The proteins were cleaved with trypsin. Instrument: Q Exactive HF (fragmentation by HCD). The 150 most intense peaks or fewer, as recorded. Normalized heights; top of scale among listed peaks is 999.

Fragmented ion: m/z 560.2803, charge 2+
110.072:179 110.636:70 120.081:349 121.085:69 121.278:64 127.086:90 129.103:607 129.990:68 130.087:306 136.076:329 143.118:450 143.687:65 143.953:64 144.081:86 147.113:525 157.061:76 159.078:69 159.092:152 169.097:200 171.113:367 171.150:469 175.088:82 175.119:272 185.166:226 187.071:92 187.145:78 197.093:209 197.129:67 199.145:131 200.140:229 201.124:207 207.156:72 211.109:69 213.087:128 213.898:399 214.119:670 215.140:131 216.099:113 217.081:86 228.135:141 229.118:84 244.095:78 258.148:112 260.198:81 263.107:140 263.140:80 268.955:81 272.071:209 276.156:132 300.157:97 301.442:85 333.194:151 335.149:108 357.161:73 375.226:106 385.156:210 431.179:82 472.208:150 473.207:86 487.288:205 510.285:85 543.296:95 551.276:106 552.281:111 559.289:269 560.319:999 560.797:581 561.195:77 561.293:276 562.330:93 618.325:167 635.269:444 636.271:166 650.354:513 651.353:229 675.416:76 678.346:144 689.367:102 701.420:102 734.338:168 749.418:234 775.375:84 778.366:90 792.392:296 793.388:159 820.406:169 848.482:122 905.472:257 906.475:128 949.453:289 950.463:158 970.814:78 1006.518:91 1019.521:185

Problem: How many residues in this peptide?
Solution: The peptide is 11 residues long.

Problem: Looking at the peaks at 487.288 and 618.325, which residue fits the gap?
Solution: Gap: 131.037 | Match: methionine (M) | Residue mass: 131.040

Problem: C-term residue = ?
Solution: Lysine (K).

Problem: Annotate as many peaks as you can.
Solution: y_1 +K at 147.113; y_5 at 487.288; y_6 +M at 618.325; y_7 +A at 689.367; y_8 +M at 820.406; y_9 +E at 949.453; b_2 +AV at 171.113; b_3 +E at 300.157; y_1-H2O at 129.103; y_1-NH3 at 130.087; a_2 at 143.118; precursor-H2O 2+ at 551.276; y_9 M+1 at 950.463

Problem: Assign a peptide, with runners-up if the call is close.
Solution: AVEMAMGSPVK, 0.99

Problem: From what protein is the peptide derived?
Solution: N-acetylneuraminate-9-phosphate synthase (nansb, Q5U3W7), residues 268 to 278.

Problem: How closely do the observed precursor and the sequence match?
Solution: Computed m/z 560.2805, giving -0.3 ppm error.